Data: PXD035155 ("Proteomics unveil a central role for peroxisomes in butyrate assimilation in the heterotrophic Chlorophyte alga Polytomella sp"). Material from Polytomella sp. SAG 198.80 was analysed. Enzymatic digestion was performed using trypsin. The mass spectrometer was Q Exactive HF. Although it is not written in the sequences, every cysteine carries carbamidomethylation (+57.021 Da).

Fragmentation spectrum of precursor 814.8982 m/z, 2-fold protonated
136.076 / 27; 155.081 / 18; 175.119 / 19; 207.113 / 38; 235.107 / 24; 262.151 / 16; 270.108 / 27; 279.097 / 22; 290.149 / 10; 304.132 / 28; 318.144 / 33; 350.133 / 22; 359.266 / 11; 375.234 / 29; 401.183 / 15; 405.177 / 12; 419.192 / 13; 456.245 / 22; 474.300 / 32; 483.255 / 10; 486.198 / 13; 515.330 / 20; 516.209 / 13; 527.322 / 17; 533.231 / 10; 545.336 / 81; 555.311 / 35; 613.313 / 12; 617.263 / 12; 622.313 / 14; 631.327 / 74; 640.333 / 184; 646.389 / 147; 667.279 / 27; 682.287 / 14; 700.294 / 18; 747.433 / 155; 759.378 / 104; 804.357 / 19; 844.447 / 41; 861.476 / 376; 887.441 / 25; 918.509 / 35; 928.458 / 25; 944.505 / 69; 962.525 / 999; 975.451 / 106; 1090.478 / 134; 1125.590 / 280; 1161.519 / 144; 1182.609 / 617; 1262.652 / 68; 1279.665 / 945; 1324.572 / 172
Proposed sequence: AYDPGYTNTTAVISR (0.99)
Calculated monoisotopic mass: 1627.7842 Da
Precursor mass error: -1.4 ppm
Share of listed intensity explained: 80%
Bonds covered: 13 of 14
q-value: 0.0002
Fragment annotation: 136.076 Imm-Y, 155.081 internal-PG, 175.119 y1, 207.113 a2, 235.107 b2, 262.151 y2, 270.108 internal-DPG, 279.097 internal-YD, 318.144 internal-PGY, 350.133 b3, 375.234 y3, 419.192 internal-PGYT, 474.300 y4, 486.198 b5-18, 527.322 y5-18, 533.231 internal-PGYTN, 545.336 y5, 631.327 y12-18^2, 640.333 y12^2, 646.389 y6, 667.279 b6, 747.433 y7, 844.447 y8-17, 861.476 y8, 944.505 y9-18, 962.525 y9, 1125.590 y10, 1182.609 y11, 1279.665 y12